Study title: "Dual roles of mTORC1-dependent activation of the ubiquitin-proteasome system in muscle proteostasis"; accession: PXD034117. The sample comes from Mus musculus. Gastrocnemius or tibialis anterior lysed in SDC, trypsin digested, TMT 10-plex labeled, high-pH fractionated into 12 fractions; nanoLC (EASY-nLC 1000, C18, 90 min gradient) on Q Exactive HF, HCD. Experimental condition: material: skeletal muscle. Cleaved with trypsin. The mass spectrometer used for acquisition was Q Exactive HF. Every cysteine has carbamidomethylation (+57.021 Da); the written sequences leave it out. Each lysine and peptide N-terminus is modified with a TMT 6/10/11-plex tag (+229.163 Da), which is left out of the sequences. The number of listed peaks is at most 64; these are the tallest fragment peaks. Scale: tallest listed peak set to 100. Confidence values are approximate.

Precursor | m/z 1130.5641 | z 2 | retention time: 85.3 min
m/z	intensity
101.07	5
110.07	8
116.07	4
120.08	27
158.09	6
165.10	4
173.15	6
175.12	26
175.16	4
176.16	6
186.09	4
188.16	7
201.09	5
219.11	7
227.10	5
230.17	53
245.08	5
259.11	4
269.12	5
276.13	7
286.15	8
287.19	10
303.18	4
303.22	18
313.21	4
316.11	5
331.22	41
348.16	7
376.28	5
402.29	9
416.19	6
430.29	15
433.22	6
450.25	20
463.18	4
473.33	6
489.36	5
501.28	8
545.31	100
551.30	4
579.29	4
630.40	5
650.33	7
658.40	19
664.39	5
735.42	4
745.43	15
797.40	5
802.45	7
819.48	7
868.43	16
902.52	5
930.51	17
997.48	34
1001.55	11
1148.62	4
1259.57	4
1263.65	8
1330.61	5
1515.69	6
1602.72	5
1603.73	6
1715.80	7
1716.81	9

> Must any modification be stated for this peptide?
None to report.

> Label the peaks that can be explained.
101.07: immonium Q | 120.08: immonium F | 158.09: y1-NH3 | 175.12: y1 | 186.09: int. GQ | 201.09: int. EA | 219.11: int. AF | 230.17: whole tag | 245.08: int. DE | 276.13: int. FQ | 286.15: y2-NH3 | 303.18: y2 | 303.22: a1 | 316.11: int. DEA | 331.22: b1 | 348.16: int. EAF | 402.29: a2 | 430.29: b2 | 433.22: y3-NH3 | 450.25: y3 | 463.18: int. AFDE | 545.31: b3 | 579.29: y4 | 630.40: a4 | 650.33: y5 | 658.40: b4 | 745.43: b5 | 797.40: y6 | 802.45: b6 | 868.43: y7 | 902.52: a7 | 930.51: b7 | 997.48: y8 | 1001.55: b8 | 1148.62: b9 | 1259.57: y10 | 1263.65: b10 | 1330.61: y11 | 1515.69: y13 | 1602.72: y14 | 1603.73: y14 13C | 1715.80: y15 | 1716.81: y15 13C

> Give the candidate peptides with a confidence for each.
TVDLSGQAFDEAFAEFQR [99%]

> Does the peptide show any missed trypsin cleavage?
No, none.

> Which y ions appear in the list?
y1, y2, y3, y4, y5, y6, y7, y8, y10, y11, y13, y14 and y15.